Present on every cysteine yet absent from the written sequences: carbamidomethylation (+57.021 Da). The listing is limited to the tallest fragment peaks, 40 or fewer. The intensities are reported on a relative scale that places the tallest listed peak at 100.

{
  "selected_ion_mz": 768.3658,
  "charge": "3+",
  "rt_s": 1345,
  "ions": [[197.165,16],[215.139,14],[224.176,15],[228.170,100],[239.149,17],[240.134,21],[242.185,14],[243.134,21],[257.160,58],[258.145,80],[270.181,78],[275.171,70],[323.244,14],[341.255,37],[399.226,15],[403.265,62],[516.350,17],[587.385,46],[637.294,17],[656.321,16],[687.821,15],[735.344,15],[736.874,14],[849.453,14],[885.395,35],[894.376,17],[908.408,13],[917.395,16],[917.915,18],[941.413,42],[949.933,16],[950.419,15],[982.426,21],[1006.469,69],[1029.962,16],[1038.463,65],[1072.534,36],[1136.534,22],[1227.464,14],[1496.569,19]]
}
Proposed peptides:
#1 VKLESQEDTHGDDM(ox)DALKQK	confident, 99%
Calculated monoisotopic mass: 2302.0747 Da | Precursor mass error: +0.4 ppm | Share of listed intensity explained: 72% | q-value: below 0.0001 | Taxon: Dreissena polymorpha | Stretches of unproven order: S5-D8, G11-D13, M14-D15, Q19-K20
Assigned peaks: internal LE-CO = 215.139; b2+ = 228.170; internal KL = 242.185; internal LE = 243.134; y2-H2O+ = 257.160; y2-NH3+ = 258.145; y2+ = 275.171; b3-H2O+ = 323.244; b3+ = 341.255; y3+ = 403.265; y4+ = 516.350; y5+ = 587.385; y11++ = 637.294; y12++ = 687.821; y19+++ = 735.344; y7+ = 849.453; y16-CH4SO++ = 885.395; b16++ = 894.376; y16-H2O++ = 908.408; y16++ = 917.395; y18-CH4SO++ = 1006.469; y18-NH3++ = 1029.962; y18++ = 1038.463; y10-CH4SO+ = 1072.534; y10+ = 1136.534

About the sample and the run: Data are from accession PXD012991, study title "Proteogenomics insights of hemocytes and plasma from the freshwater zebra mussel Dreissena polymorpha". The sample is from Dreissena polymorpha. Digestion: trypsin. Instrument | Q Exactive.